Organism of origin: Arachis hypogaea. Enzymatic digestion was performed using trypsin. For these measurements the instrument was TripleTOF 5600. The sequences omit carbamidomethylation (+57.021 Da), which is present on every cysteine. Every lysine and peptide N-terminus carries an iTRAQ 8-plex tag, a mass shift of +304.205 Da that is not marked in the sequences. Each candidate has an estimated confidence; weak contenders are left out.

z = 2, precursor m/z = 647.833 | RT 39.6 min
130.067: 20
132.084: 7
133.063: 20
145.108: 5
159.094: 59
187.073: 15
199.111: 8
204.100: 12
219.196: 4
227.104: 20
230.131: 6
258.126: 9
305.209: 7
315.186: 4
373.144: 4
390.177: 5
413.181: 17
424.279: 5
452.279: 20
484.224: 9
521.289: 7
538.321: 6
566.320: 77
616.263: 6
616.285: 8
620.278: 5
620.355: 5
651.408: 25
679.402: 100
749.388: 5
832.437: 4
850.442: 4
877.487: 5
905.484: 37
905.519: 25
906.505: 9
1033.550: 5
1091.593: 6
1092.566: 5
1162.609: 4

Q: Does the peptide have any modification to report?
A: No, nothing to report.

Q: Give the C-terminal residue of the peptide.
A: Asparagine, N.

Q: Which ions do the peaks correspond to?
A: y1+ +N 133.063 | y2+ +A 204.100 | y3+ +W 390.177 | y5+ +PE 616.263 | b1+ +F 452.279 | b2+ +N 566.320 | b3+ +I 679.402 | b5+ +PE 905.519 | b6+ +W 1091.593 | b7+ +A 1162.609 | y2-NH3+ 187.073 | y3-NH3+ 373.144 | a1+ 424.279 | a2+ 538.321 | a3+ 651.408 | int. PE 227.104 | int. PEW 413.181 | immonium W 159.094

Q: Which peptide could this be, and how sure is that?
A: FNIPEWAN - 95%

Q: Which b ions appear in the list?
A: b1, b2, b3, b5, b6 and b7.

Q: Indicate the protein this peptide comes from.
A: Uncharacterized protein (Ahy_B05g074259, A0A444YYC7), residues 91 to 98.

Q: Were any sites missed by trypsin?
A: Count: 0.

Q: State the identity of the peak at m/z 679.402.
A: The peak at m/z 679.402 is b3+: the first 3 residues (FNI), charge 1+.